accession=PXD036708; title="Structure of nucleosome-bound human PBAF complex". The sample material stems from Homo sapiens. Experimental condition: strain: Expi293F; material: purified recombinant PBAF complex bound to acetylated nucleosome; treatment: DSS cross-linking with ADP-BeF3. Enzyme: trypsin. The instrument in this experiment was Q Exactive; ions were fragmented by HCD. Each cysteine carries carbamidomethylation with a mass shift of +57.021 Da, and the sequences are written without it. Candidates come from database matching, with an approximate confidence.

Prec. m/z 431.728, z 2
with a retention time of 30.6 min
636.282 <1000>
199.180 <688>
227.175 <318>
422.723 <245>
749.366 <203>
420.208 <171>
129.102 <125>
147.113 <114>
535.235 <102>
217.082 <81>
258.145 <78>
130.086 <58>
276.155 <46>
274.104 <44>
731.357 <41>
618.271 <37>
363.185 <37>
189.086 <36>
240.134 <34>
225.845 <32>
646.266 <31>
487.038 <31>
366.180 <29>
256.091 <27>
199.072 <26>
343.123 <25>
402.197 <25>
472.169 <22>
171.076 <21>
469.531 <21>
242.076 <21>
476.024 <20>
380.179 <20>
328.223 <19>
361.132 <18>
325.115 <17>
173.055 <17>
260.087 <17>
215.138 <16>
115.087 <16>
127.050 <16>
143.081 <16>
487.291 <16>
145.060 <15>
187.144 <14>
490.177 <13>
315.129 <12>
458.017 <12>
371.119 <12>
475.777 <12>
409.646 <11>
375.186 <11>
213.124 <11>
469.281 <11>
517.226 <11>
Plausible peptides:
1. LLTDGSEK [99%]
Modified residues: none
Formula: C36H63N9O15
Calculated mass: 861.4444 Da
Matched intensity: 90%
Backbone bonds with an ion: 7 of 7
Specificity: one end was not made by the enzyme
Interpreted peaks:
y1 +K	147.11
y2 +E	276.16
y3 +S	363.19
y4 +G	420.21
y5 +D	535.24
y6 +T	636.28
y7 +L	749.37
y7^2	375.19
b2 +LL	227.18
b3 +T	328.22
y1-18	129.10
y1-17	130.09
y2-18	258.15
y4-18	402.20
y5-18	517.23
y6-18	618.27
y7-18	731.36
y7-18^2	366.18
a2	199.18
precursor-18^2	422.72
internal-GS-18	127.05
internal-GS	145.06
internal-DG	173.06
internal-LT-28	187.14
internal-TD-28	189.09
internal-TD-18	199.07
internal-LT	215.14
internal-TD	217.08
internal-DGS-18	242.08
internal-TDG-18	256.09
internal-DGS	260.09
internal-TDG	274.10
internal-TDGS	361.13